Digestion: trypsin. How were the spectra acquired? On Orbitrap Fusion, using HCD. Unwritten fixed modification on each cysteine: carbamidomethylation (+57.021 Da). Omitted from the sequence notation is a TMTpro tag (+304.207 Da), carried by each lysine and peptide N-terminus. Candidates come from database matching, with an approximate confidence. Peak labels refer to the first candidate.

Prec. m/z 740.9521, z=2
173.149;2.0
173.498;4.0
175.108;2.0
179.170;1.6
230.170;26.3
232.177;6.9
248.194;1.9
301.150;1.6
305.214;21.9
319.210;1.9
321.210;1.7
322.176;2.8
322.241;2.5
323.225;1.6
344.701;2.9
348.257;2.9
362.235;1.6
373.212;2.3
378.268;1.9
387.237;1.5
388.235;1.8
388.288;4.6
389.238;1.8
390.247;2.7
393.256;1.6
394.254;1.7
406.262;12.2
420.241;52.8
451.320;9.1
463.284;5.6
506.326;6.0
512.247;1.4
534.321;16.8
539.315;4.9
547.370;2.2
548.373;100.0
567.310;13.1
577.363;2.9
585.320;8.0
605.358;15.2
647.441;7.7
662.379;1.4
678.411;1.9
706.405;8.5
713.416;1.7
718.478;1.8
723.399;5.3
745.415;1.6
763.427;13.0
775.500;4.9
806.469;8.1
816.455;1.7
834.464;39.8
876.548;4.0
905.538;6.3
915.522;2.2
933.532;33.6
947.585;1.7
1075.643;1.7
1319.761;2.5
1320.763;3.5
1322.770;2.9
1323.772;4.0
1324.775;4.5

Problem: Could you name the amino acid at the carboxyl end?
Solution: K (lysine).

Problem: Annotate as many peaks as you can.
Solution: y1 at 451.320; y2 at 548.373; y3 at 647.441; y4 at 718.478; y5 at 775.500; y6 at 876.548; y7 at 947.585; y9 at 1075.643; b1 at 406.262; b2 at 463.284; b3 at 534.321; b4 at 605.358; b5 at 706.405; b6 at 763.427; b7 at 834.464; b8 at 933.532; b6-18 at 745.415; b7-18 at 816.455; b8-18 at 915.522; a1 at 378.268; a3 at 506.326; a4 at 577.363; a5 at 678.411; a7 at 806.469; a8 at 905.538; internal GAAT at 301.150; tag ion at 305.214

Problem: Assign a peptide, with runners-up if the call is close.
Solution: TGAATGAVPK, probability 99%

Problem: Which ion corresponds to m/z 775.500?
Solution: m/z 775.500 is identified as y5, representing the last 5 residues (GAVPK), charge 1+.

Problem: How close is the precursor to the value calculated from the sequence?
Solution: Calculation gives m/z 740.9526, hence an error of -0.7 ppm.

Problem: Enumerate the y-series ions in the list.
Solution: y1, y2, y3, y4, y5, y6, y7 and y9.